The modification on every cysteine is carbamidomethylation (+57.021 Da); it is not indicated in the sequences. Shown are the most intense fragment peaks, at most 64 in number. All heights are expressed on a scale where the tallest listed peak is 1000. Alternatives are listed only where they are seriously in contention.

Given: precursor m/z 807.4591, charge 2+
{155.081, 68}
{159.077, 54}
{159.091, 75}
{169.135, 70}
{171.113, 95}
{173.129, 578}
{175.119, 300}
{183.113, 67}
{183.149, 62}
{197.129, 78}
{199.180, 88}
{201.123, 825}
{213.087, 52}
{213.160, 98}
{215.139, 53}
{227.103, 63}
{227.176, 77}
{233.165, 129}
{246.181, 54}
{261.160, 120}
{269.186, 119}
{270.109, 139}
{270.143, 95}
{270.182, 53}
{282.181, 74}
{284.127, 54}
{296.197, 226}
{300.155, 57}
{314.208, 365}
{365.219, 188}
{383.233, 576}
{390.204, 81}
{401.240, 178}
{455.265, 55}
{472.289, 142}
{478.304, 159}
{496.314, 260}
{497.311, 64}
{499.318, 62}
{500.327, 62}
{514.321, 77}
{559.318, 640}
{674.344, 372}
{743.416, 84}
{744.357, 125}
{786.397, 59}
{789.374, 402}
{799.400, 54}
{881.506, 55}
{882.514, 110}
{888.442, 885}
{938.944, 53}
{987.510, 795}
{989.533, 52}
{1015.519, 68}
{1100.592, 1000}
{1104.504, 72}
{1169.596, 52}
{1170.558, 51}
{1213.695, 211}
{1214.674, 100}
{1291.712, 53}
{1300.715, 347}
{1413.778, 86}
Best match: SLLSILVVDDSPSLR
Estimated confidence: 99%
Runners-up: none close
Modified residues: none
Chemical formula: C71H124N18O24
Calculated mass: 1612.9036 Da
Protein match: Response regulator receiver domain protein (CheY-like) (Rmet_3680, Q1LH24)
Residues: 2-16
Organism: Cupriavidus metallidurans
Peaks accounted for:
- 173.13: a2
- 175.12: y1
- 183.11: b2-18
- 199.18: internal LL-28
- 201.12: b2
- 213.16: internal LV
- 227.18: internal LL
- 296.20: b3-18
- 314.21: b3
- 383.23: b4-18
- 401.24: b4
- 455.27: y4-17
- 472.29: y4
- 496.31: b5-18
- 514.32: b5
- 559.32: y5
- 674.34: y6
- 789.37: y7
- 888.44: y8
- 987.51: y9
- 1100.59: y10
- 1300.72: y12
- 1413.78: y13

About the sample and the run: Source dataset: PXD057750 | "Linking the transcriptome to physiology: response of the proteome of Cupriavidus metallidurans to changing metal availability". The sample was prepared from Cupriavidus metallidurans CH34. Experimental condition: medium: Tris-buffered mineral salt medium with sodium gluconate. Digested with trypsin. Precursors were fragmented using HCD; instrument: Orbitrap Exploris 480.